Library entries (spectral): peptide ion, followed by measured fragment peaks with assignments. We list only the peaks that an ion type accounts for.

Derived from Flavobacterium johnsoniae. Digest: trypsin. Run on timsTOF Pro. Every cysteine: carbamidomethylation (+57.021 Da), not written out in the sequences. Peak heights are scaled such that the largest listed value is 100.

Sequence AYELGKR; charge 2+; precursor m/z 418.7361
[235.1080:2] "b2"
[292.6800:2] "y5-H2O^2+"
[360.2360:10] "y3"
[456.2970:3] "y4-NH3"
[463.2220:1] "internal YELG"
[473.3190:44] "y4"
[584.3490:13] "y5-H2O"
[602.3640:100] "y5"
[748.4050:1] "y6-NH3"
[765.4240:26] "y6"
Confidence in the match: firm, 99%